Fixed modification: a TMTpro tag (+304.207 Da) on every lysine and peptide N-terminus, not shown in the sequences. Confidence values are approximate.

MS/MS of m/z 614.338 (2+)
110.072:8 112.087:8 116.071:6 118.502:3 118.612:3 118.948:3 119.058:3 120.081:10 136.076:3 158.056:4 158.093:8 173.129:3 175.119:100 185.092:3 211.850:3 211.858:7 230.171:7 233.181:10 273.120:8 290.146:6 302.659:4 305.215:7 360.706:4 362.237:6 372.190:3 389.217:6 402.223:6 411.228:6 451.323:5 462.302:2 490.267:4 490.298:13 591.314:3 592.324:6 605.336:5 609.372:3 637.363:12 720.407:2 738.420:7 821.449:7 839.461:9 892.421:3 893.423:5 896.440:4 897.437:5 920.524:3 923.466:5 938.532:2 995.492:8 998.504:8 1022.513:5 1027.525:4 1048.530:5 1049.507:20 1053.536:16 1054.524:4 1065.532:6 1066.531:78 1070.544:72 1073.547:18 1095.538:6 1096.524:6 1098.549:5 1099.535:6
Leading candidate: GQFTTVDR
Estimated probability: 0.99
Other possibilities: none
Chemical formula: C47[13C]7H87N13[15N]2O17
Theoretical neutral mass: 1226.6580 Da
Protein: Protein DOP1B (Dop1b, Q3UHQ6)
Species: Mus musculus
Measured neutral mass: 1226.661 Da
Order taken from the database: none
Ions assigned:
mz,ion
112.09,imm(R-NH3)
120.08,imm(F)
158.09,y1-NH3
175.12,y1
273.12,y2-NH3
290.15,y2
305.22,whole tag
362.24,b1
372.19,y3-NH3
389.22,y3
462.30,a2
490.27,y4
490.30,b2
591.31,y5
605.34,prec-H2O 2+
609.37,a3
637.36,b3
720.41,b4-H2O
738.42,b4
821.45,b5-H2O
839.46,b5
920.52,b6-H2O
938.53,b6

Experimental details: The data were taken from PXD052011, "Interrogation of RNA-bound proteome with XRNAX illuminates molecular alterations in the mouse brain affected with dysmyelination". The origin of the sample is Mus musculus. Trizol phase separation; XRNAX interphase extraction after 254 nm UV crosslinking, silica purification, RNase A; trypsin digestion, on-column TMT labelling, high-pH fractionation; nano-LC PepMap C18, Q Exactive HF-X, HCD, data-dependent acquisition. Proteolytic enzyme: trypsin. Spectra were recorded on Q Exactive HF-X using HCD fragmentation.